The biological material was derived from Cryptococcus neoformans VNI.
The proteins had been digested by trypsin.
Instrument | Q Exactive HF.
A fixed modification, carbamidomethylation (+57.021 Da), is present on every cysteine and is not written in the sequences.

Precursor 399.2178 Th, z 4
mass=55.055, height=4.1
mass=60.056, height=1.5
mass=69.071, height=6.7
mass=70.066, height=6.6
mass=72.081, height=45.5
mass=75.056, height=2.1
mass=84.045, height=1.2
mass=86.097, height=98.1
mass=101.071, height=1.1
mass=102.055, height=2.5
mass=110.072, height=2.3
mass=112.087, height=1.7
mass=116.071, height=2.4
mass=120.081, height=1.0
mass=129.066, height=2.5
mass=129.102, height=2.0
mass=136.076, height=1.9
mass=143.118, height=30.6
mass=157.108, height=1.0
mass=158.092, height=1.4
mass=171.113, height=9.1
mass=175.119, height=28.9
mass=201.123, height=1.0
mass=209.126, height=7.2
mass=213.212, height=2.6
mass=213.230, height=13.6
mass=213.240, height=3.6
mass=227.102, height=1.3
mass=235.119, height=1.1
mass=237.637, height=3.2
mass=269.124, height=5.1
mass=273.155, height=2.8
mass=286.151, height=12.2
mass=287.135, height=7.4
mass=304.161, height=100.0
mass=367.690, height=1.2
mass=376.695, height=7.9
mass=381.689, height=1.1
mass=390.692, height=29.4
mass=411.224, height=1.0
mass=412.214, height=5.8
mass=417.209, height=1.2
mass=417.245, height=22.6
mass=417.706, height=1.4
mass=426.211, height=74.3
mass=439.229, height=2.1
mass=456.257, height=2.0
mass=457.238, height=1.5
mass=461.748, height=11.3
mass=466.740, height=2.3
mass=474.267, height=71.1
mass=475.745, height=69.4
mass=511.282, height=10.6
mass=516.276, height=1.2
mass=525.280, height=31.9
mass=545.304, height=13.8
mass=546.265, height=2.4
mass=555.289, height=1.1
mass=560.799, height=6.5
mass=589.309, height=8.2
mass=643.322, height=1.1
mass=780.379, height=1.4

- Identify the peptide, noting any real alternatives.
  * ERPYPHAVVAGIER (0.99)

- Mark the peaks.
  175.119  y1
304.161  y2
417.245  y3
209.126  y3++
474.267  y4
237.637  y4++
545.304  y5
273.155  y5++
286.151  b2
546.265  b4
643.322  b5
780.379  b6
390.692  b6++
426.211  b7++
475.745  b8++
525.280  b9++
560.799  b10++
589.309  b11++
157.108  y1-H2O
158.092  y1-NH3
287.135  y2-NH3
456.257  y4-H2O
457.238  y4-NH3
269.124  b2-NH3
381.689  b6-H2O++
417.209  b7-H2O++
466.740  b8-H2O++
516.276  b9-H2O++
102.055  a1
101.071  internal-AG-CO
129.066  internal-AG
143.118  internal-AV-CO
171.113  internal-AV
235.119  internal-PH
70.066  P immonium
72.081  V immonium
84.045  E-H2O immonium
86.097  L/I immonium
110.072  H immonium
112.087  R-NH3 immonium
136.076  Y immonium

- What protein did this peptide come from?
  Large subunit ribosomal protein L27e (CNAG_00779, J9VMM1), residues 35 to 48.

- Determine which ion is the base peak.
  m/z 304.161 corresponds to y2, i.e. the last 2 residues (ER), charge 1+.